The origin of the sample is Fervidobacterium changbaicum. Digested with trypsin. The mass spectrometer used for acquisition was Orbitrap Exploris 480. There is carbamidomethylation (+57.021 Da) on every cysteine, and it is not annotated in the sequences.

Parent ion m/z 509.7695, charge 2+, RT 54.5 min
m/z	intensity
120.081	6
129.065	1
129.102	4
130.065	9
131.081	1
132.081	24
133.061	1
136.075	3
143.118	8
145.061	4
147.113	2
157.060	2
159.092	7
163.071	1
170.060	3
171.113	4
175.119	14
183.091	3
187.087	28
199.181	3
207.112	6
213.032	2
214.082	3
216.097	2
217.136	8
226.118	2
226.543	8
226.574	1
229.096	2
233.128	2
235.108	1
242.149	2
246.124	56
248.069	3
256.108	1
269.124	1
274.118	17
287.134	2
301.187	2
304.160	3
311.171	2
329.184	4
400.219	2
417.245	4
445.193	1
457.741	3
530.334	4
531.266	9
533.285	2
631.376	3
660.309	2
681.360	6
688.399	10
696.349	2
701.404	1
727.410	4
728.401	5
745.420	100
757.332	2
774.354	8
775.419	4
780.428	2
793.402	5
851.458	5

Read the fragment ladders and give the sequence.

The precursor, m/z 509.7695 with charge state 2+, has neutral mass 1017.524 Da.

The y ladder begins at 19.018 (water plus a proton) and is read from the C-terminus:
y1 175.119: +156.101 = R
y2 304.160: +129.041 = E
y3 417.245: +113.085 = L/I
y4 530.334: +113.089 = L/I
y5 631.376: +101.042 = T
y6 688.399: +57.023 = G
y7 745.420: +57.021 = G
From the final y ion to the whole peptide (MH+): 273.11 = a gap consistent with C(+57.02) + L/I, or S + W

Partial sequence: <273.11>GGTLLER. Read L as L or I.

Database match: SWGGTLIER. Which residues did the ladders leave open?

SW weighs 273.111, for the gap of 273.11.
The peptide's calculated mass is 1017.524 Da.

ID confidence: 0.99
Peaks accounted for: y1 175.119; y2 304.160; y3 417.245; y4 530.334; y5 631.376; y6 688.399; y7 745.420; b2 274.118; y2-NH3 287.134; y3-NH3 400.219; y7-H2O 727.410; y8-NH3++ 457.741; b2-H2O 256.108; a2 246.124; int. GGT 216.097; int. GGTL 329.184; W immonium 159.092